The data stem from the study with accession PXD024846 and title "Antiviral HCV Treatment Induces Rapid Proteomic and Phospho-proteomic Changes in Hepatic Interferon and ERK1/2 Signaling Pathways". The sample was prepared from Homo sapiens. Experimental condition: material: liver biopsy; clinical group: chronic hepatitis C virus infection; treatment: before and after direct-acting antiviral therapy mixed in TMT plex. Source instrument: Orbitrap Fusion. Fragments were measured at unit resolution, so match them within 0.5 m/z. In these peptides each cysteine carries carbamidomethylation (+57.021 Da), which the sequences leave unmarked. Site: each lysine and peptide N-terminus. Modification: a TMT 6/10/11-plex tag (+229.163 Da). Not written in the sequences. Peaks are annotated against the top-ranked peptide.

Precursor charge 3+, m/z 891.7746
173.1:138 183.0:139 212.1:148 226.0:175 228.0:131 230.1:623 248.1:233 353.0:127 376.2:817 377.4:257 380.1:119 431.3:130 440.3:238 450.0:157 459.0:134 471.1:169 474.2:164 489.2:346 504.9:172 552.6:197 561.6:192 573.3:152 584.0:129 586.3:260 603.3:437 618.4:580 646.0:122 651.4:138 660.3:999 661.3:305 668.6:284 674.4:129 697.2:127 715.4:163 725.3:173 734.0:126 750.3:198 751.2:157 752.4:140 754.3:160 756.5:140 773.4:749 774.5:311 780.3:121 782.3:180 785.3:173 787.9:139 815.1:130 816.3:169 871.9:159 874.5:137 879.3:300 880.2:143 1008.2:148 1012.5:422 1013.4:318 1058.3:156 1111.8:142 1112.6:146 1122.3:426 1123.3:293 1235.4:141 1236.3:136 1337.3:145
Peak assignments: y1 +K (376.2), y2 +L (489.2), y3 +N (603.3), y4 +G (660.3), y5 +L (773.4), b2 +ED (474.2), b4 +EM[Oxidation] (750.3), b5 +E (879.3), b6 +E (1008.2), b7 +N (1122.3), b8 +L (1235.4), b8^2 (618.4), b9^2 +T (668.6), b11^2 +QV (782.3), y3-17 (586.3), y8-98 (1012.5), y4 iso1 (661.3), y5 iso1 (774.5), b5 iso1 (880.2), y8-98 iso1 (1013.4), b7 iso1 (1123.3), b8 iso1 (1236.3)
Likeliest peptide: EDEM[Oxidation]EENLTQVGS[Phospho]ILGNLK
Conf.: firm
Modified residues: oxidation on M4 and phosphorylation on S13
Intensity explained: 53%
Protein: Synaptosomal-associated protein 23 (SNAP23, O00161)
Organism: Homo sapiens
Measured neutral mass: 2672.302 Da
Order not shown by the fragments: E1-D2, E3-M4, Q10-V11, G12-I14